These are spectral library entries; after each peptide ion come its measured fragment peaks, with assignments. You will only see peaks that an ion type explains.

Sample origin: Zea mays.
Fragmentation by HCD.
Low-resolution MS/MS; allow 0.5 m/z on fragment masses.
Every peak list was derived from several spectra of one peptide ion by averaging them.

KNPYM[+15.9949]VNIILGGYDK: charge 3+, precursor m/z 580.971
129.13 492 y1-H2O
136.05 745 imm(Y)
147.08 384 y1
226.10 156 b2-NH3
262.08 309 y2
325.53 334 b5++
482.22 215 y4
503.22 354 b4
539.22 817 y5
540.24 227 y5 isotope
650.27 300 b5
652.26 999 y6
653.26 350 y6 isotope
749.36 201 b6
765.38 497 y7
766.37 189 y7 isotope
863.35 286 b7
864.38 175 b7 isotope
Confidence: confident, 99%

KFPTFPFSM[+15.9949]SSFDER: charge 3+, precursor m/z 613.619
120.25 183 imm(F)
175.10 395 y1
276.26 232 b2
304.15 929 y2
419.19 193 y3
566.37 344 y4
603.43 205 b5-H2O
604.39 282 b5-NH3
610.04 292 y10++
621.35 654 b5
622.32 181 b5 isotope
653.37 457 y5
740.38 999 y6
741.40 256 y6 isotope
865.55 191 b7
974.46 359 y8
Confidence: confident, 99%